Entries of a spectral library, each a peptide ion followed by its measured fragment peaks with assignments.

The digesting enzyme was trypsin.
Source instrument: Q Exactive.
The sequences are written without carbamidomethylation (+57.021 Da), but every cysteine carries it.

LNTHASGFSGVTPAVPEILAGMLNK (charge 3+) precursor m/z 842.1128
101.071 (int. 12)
102.055 (int. 5) immonium E
110.072 (int. 11) immonium H
120.081 (int. 17) immonium F
129.103 (int. 18) y1-H2O
130.086 (int. 5) y1-NH3
136.076 (int. 29)
141.102 (int. 17)
147.113 (int. 9) y1
159.077 (int. 4)
169.097 (int. 50)
175.119 (int. 4)
186.088 (int. 6)
198.088 (int. 3)
199.108 (int. 16)
199.181 (int. 7)
201.124 (int. 5)
213.088 (int. 6)
217.135 (int. 3)
218.151 (int. 4)
221.093 (int. 5)
226.119 (int. 5)
227.103 (int. 30)
227.176 (int. 4)
228.134 (int. 5) b2
230.113 (int. 3)
240.134 (int. 4)
240.172 (int. 3)
242.151 (int. 3) internal LAG
244.092 (int. 5)
244.129 (int. 4) y2-NH3
246.180 (int. 4)
261.156 (int. 9) y2
268.166 (int. 13) internal PAV
270.145 (int. 14) internal TPA
271.104 (int. 5)
285.157 (int. 3)
312.192 (int. 3)
323.135 (int. 8)
340.188 (int. 22) internal PEI
341.147 (int. 10)
344.197 (int. 4)
365.218 (int. 9)
373.191 (int. 4) internal LAGM
374.241 (int. 6) y3
398.167 (int. 18)
416.176 (int. 4)
435.273 (int. 5)
453.271 (int. 7) internal PEIL
466.241 (int. 11) b4
489.250 (int. 10)
490.304 (int. 26)
505.280 (int. 5) y4
512.286 (int. 6)
537.278 (int. 14) b5
562.304 (int. 15) y5
581.329 (int. 6) internal PEILAG
624.313 (int. 4) b6
632.348 (int. 5)
633.344 (int. 22) y6
636.368 (int. 8)
690.416 (int. 5)
692.373 (int. 6)
712.364 (int. 6)
746.423 (int. 11) y7
747.415 (int. 4)
771.382 (int. 4)
800.402 (int. 4) a8
825.455 (int. 4)
828.403 (int. 10) b8
839.441 (int. 9)
840.434 (int. 7)
859.501 (int. 10) y8
876.522 (int. 10)
897.410 (int. 5) b9-H2O
918.449 (int. 6)
952.509 (int. 6)
954.438 (int. 10) b10-H2O
972.458 (int. 19) b10
973.438 (int. 11)
988.539 (int. 5) y9
1005.488 (int. 8)
1023.549 (int. 11)
1043.530 (int. 3) a11
1066.502 (int. 5)
1071.525 (int. 16) b11
1072.514 (int. 7)
1085.604 (int. 100) y10
1094.579 (int. 6)
1095.611 (int. 8)
1136.539 (int. 12)
1154.554 (int. 17) b12-H2O
1168.554 (int. 11)
1172.571 (int. 17) b12
1173.560 (int. 8)
1184.666 (int. 3) y11
1224.629 (int. 6)
1293.626 (int. 4)
1352.753 (int. 9) y13
1360.648 (int. 3)
Assignment confidence: 99%